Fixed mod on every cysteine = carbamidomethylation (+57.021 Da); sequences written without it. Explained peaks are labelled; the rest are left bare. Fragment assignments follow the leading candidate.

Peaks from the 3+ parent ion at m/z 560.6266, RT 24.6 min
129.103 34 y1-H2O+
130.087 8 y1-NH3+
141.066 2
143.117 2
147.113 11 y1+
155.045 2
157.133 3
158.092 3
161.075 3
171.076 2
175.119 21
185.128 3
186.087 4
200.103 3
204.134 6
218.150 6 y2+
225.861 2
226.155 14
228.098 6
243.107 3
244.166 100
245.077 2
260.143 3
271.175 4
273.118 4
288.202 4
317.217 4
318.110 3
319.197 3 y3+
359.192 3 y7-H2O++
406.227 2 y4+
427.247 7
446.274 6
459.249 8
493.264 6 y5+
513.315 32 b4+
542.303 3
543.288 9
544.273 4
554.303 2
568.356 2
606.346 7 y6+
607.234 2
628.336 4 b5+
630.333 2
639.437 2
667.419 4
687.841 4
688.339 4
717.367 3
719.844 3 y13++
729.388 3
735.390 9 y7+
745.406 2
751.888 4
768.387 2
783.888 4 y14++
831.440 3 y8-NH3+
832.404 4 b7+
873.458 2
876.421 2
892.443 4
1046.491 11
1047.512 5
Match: LKDRDM[+15.9949]GIELSSTAK [secure, 99%]
Modified residues: oxidation on M6
Calculated monoisotopic mass: 1678.8560 Da
Matched intensity: 31%
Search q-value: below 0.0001
Protein match: ATP-dependent Clp protease ATP-binding subunit (OGH68_20580, A0ABY6ICN5)
Residues: 739-753
Order not fixed by the main ion series: D3-R4, M6-G7

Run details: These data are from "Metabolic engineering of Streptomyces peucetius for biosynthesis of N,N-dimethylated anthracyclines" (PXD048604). The origin of the sample is Streptomyces peucetius subsp. caesius. Digestion was done with trypsin. Recorded with HCD fragmentation (instrument: Q Exactive HF).